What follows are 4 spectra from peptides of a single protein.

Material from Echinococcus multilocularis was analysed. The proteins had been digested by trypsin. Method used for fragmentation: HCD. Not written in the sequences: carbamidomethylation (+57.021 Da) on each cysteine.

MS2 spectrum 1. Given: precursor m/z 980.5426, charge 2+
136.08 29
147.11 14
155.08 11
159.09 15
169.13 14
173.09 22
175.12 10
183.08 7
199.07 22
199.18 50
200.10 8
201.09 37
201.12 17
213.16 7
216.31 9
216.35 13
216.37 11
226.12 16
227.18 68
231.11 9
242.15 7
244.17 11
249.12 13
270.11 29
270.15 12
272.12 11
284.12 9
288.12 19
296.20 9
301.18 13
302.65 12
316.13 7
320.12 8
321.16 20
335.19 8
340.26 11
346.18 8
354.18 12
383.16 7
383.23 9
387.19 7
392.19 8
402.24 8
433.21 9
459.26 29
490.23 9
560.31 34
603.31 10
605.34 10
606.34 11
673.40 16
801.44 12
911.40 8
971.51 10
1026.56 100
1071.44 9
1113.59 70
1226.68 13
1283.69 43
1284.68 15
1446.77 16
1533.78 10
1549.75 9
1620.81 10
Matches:
1. LLLSSYGLSPQQITGTGPK 0.99
Ions assigned: {"y10": 1026.56, "y11": 1113.59, "b2": 227.18, "a2": 199.18, "y13": 1283.69, "y6": 560.31, "y5": 459.26, "imm(Y)": 136.08, "internal LS": 201.12, "y7": 673.40, "internal PQ": 226.12, "y14": 1446.77, "y1": 147.11, "y3": 301.18, "y12": 1226.68, "internal PQQ": 354.18, "y8": 801.44, "y2": 244.17, "internal GP": 155.08, "b3": 340.26, "y12-NH3^2": 605.34, "y16": 1620.81, "y15": 1533.78, "y4": 402.24, "internal QI": 242.15}

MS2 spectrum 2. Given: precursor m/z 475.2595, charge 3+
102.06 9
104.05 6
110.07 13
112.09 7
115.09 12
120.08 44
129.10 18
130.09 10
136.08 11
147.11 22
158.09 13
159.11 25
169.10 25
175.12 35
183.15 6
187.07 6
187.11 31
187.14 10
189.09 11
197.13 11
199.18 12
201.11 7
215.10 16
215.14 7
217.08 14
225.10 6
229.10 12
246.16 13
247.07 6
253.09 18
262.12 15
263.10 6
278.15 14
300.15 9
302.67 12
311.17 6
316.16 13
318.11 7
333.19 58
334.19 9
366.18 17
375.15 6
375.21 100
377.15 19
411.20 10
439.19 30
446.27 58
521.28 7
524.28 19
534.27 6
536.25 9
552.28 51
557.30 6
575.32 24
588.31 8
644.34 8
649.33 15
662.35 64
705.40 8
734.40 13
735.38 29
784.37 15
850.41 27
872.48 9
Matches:
1. SVDHLPISEISAR 0.90
Ions assigned: {"y6": 662.35, "y3": 333.19, "y4": 446.27, "b5": 552.28, "y1": 175.12, "b2": 187.11, "b4": 439.19, "b2-H2O": 169.10, "a2": 159.11, "y5": 575.32, "a5": 524.28, "internal DH": 253.09, "internal DHL": 366.18, "b6": 649.33, "internal SE": 217.08, "y2": 246.16, "y3-NH3": 316.16, "y1-NH3": 158.09, "imm(H)": 110.07, "internal SE-CO": 189.09, "a4": 411.20, "y8": 872.48, "imm(E)": 102.06, "y6-H2O": 644.34, "imm(R-NH3)": 112.09, "y5-H2O": 557.30, "b5-H2O": 534.27, "internal DH-CO": 225.10}
Another precursor seems to contribute: VDFNVPMK (2+), giving y1 147.11, b2 215.10, y2 278.15, y3 375.21, y5 588.31, y6 735.38, y7 850.41

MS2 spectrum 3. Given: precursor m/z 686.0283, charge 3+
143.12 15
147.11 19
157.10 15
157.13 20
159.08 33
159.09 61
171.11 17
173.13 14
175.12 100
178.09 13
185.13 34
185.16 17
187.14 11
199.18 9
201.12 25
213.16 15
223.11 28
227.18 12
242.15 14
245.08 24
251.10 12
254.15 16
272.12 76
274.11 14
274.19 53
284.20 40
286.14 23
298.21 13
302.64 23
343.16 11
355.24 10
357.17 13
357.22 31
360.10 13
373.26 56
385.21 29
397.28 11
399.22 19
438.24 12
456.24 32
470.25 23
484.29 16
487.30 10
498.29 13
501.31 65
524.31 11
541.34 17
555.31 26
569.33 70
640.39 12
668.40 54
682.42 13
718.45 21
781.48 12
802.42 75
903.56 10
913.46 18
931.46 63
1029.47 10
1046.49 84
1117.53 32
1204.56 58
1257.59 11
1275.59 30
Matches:
1. VGDIIAVLASADEDWQVVR 0.99
Ions assigned: {"y1": 175.12, "y8": 1046.49, "b3": 272.12, "y6": 802.42, "b6": 569.33, "y4": 501.31, "y7": 931.46, "imm(W)": 159.09, "y10": 1204.56, "y3": 373.26, "b7": 668.40, "y2": 274.19, "internal IAV": 284.20, "internal IA": 185.13, "internal AS": 159.08, "y9": 1117.53, "y11": 1275.59, "b4": 385.21, "internal DE": 245.08, "internal GDI": 286.14, "internal IA-CO": 157.13, "internal GDII": 399.22, "y7-H2O": 913.46, "a6": 541.34, "internal AV": 171.11, "internal VL-CO": 185.16, "y4-NH3": 484.29, "internal VL": 213.16, "b2": 157.10, "internal AV-CO": 143.12, "internal SAD": 274.11, "internal DED": 360.10, "internal IIA": 298.21, "b5": 498.29, "b8": 781.48, "internal II": 227.18, "internal IIAV": 397.28, "y11-H2O": 1257.59, "internal AVLA": 355.24, "y8-NH3": 1029.47, "internal II-CO": 199.18}

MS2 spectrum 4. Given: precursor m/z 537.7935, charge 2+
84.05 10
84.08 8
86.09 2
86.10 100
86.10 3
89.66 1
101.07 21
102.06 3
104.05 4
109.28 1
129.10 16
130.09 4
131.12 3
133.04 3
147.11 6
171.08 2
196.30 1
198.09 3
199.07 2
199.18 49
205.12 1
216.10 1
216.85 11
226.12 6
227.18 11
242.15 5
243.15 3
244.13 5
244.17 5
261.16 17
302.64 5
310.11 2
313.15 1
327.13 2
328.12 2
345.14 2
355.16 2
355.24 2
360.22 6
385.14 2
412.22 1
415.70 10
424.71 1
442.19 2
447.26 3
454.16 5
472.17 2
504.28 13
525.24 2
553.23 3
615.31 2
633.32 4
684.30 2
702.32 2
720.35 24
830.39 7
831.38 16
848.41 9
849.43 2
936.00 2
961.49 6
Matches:
1. ILQSEGSVNK 0.99
Ions assigned: {"imm(L/I)": 86.10, "a2": 199.18, "y7": 720.35, "imm(Q)": 101.07, "y2": 261.16, "y1-H2O": 129.10, "y8-NH3": 831.38, "y5": 504.28, "b2": 227.18, "y8-H2O^2": 415.70, "imm(E-H2O)": 84.05, "y8": 848.41, "imm(K-NH3)": 84.08, "y8-H2O": 830.39, "y3": 360.22, "y1": 147.11, "y9": 961.49, "internal LQ": 242.15, "y2-NH3": 244.13, "y6": 633.32, "y1-NH3": 130.09, "y4": 447.26, "imm(E)": 102.06, "y2-H2O": 243.15, "internal QS-H2O": 198.09, "b3": 355.24, "y6-H2O": 615.31, "internal QSE-H2O": 327.13, "internal QSE": 345.14, "internal QS": 216.10, "y8^2": 424.71}

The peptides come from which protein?
Dihydrolipoamide acetyltransferase component of pyruvate dehydrogenase complex (A0A068Y5U3).

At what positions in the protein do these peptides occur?
ILQSEGSVNK (101-110), VGDIIAVLASADEDWQVVR (111-129), LLLSSYGLSPQQITGTGPK (184-202), SVDHLPISEISAR (363-375).

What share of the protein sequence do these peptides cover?
The peptides cover 61 of the 501 residues, i.e. 12%.